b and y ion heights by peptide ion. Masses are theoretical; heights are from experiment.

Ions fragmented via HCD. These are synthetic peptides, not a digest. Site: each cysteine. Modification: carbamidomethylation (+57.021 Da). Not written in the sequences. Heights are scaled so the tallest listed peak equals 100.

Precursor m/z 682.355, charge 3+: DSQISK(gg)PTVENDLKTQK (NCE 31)
147.113 9 y1
203.066 19 b2
275.171 5 y2
309.203 3 y5++
331.125 50 b3
366.716 1 y6++
376.219 22 y3
423.738 8 y7++
444.209 19 b4
488.259 7 y8++
504.314 16 y4
531.241 4 b5
537.793 5 y9++
588.317 6 y10++
617.398 18 y5
636.843 100 y11++
732.425 11 y6
757.912 33 y12++
773.379 8 b6
801.428 62 y13++
846.468 28 y7
857.970 41 y14++
922.000 3 y15++
971.479 4 b8
975.511 33 y8
1070.548 2 b9
1074.579 11 y9
1175.627 8 y10
1272.679 79 y11

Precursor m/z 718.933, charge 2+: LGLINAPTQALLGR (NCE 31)
171.113 5 b2
175.119 2 y1
232.140 6 y2
284.197 39 b3
345.224 4 y3
397.281 3 b4
428.256 8 y8++
458.309 3 y4
463.775 3 y9++
511.324 2 b5
529.346 4 y5
582.361 6 b6
657.404 3 y6
758.452 4 y7
855.505 100 y8
926.542 29 y9
1040.585 72 y10
1153.669 12 y11

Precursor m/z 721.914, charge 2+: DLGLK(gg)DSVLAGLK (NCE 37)
147.113 35 y1
229.118 50 b2
260.197 18 y2
286.140 69 b3
317.218 38 y3
388.255 47 y4
399.224 3 b4
501.340 34 y5
522.806 18 y9++
579.348 13 y10++
600.408 10 y6
607.859 8 y11++
641.362 4 b5
664.401 3 y12++
687.440 42 y7
802.467 100 y8
1044.605 48 y9
1157.689 4 y10
1214.710 13 y11

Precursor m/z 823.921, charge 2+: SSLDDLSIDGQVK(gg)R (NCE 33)
175.071 8 b2
175.119 11 y1
288.155 3 b3
403.182 9 b4
417.257 10 y2
508.778 1 y8++
516.325 8 y3
518.209 14 b5
631.293 3 b6
644.384 4 y4
701.405 54 y5
718.325 3 b7
816.432 62 y6
929.516 40 y7
1016.548 100 y8
1129.632 22 y9
1244.659 15 y10
1359.686 15 y11
1472.770 1 y12

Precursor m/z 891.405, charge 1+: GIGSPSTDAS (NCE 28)
499.251 8 b6
577.246 100 y6
600.299 9 b7
664.278 10 y7
715.326 15 b8
721.300 23 y8
786.363 27 b9

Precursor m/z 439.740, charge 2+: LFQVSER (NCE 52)
175.119 100 y1
304.162 10 y2
391.194 24 y3
490.262 17 y4
618.321 7 y5

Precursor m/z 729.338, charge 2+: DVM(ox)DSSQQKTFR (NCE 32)
175.119 23 y1
215.103 32 b2
362.138 25 b3
423.235 55 y3
491.259 22 y8++
551.330 44 y4
622.290 100 y10++
679.389 32 y5
807.447 36 y6
894.479 55 y7
981.511 55 y8
1096.538 80 y9

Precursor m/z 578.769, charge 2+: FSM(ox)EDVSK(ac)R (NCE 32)
175.119 22 y1
235.108 18 b2
345.224 10 y2
382.143 9 b3
388.201 1 y6++
432.257 76 y3
461.719 26 y7++
505.235 18 y8++
511.186 4 b4
531.325 57 y4
626.213 6 b5
646.352 78 y5
775.394 100 y6
922.430 23 y7
1009.462 17 y8

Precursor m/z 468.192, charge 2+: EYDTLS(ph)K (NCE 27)
147.113 48 y1
293.113 11 b2
314.111 43 y2
408.140 5 b3
427.195 11 y3
528.243 54 y4
643.270 100 y5
806.333 8 y6

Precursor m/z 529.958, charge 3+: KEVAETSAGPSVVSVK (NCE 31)
147.113 11 y1
246.181 5 y2
279.150 2 b5++
329.674 2 b6++
333.213 20 y3
357.213 8 b3
358.221 100 y7++
386.732 18 y8++
422.250 5 y9++
428.250 12 b4
432.282 22 y4
531.350 17 y5
557.293 24 b5
618.382 45 y6
658.341 17 b6
715.435 89 y7
745.373 40 b7
772.456 93 y8
816.410 14 b8
843.493 29 y9
873.431 19 b9
930.525 8 y10

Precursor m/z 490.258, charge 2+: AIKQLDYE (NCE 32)
148.060 100 y1
185.128 21 b2
311.124 62 y2
313.223 7 b3
335.200 7 b6++
426.151 4 y3
441.282 30 b4
539.235 3 y4
554.366 15 b5
667.293 6 y5
669.393 65 b6
795.388 88 y6
832.456 7 b7
908.472 5 y7